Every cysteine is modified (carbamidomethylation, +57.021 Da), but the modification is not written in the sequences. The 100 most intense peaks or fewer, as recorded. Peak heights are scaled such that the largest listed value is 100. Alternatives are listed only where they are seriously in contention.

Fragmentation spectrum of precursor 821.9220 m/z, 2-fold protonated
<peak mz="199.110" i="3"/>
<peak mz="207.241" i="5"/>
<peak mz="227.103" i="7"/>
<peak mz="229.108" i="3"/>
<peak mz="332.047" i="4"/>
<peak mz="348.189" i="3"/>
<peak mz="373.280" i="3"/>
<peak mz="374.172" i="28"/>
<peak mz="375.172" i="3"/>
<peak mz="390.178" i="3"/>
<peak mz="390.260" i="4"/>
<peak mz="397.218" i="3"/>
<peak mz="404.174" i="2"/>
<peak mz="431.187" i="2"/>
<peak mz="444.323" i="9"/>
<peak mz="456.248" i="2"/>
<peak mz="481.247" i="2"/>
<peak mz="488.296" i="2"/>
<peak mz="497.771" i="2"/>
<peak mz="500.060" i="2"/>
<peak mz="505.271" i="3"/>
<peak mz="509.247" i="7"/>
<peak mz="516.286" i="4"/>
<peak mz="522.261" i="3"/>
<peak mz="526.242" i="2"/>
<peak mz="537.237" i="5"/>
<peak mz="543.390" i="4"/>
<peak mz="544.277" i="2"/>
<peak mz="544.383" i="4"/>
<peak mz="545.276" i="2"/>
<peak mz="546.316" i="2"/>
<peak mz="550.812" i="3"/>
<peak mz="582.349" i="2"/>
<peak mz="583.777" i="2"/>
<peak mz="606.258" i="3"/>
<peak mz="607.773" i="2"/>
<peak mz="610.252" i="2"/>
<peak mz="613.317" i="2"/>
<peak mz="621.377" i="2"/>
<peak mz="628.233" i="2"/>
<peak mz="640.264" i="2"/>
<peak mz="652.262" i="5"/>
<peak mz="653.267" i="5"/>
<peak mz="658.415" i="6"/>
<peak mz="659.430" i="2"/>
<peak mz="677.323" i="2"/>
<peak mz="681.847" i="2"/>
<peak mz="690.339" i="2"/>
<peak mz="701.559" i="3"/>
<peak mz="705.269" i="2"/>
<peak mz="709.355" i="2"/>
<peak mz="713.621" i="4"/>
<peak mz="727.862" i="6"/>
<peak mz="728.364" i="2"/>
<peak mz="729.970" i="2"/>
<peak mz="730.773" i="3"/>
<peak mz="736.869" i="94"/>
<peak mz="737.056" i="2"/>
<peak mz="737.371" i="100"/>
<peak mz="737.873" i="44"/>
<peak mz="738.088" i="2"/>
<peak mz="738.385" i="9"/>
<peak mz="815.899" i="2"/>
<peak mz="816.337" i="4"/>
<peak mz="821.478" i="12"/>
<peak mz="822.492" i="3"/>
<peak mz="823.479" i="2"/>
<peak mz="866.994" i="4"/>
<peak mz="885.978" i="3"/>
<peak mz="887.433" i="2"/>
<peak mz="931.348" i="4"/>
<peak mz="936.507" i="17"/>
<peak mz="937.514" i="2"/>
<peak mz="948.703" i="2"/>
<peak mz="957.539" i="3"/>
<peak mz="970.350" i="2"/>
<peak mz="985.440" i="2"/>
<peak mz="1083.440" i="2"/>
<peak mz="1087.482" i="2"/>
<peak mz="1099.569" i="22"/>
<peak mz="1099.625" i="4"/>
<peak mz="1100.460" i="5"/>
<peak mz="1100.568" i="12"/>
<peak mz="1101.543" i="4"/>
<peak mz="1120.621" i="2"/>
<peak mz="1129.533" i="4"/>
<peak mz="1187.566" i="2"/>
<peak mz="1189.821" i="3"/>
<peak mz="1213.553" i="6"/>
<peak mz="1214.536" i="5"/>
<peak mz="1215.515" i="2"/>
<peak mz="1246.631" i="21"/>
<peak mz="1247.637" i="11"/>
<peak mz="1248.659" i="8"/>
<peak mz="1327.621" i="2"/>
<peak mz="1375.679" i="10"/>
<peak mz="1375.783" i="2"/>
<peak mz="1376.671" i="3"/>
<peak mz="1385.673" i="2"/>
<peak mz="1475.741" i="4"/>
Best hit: GIPEFYDYDVALIK
Assignment confidence: 0.99
Elemental formula: C79H115N15O23
Calculated monoisotopic mass: 1641.8290 Da
Error: +0.3 ppm
Bond coverage: 9 of 13
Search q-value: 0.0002
Fragment matches:
373.280  y(3)
374.172  internal PEF
375.172  internal PEF 13C
444.323  y(4)
516.286  a(5)
537.237  internal PEFY
543.390  y(5)
544.277  b(5)
652.262  internal PEFYD
658.415  y(6)
727.862  y(12)-H2O++
728.364  y(12)-H2O++ 13C
736.869  y(12)++
737.371  y(12)++ 13C
737.873  y(12)++ 13C2
936.507  y(8)
937.514  y(8) 13C
985.440  b(8)
1099.569  y(9)
1100.460  b(9)
1100.568  y(9) 13C
1246.631  y(10)
1247.637  y(10) 13C
1375.679  y(11)
1376.671  y(11) 13C

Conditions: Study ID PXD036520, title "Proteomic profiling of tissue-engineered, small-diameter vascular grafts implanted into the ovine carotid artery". Species of origin: Ovis aries. Proteolysis: trypsin. Analysis was carried out on timsTOF Pro.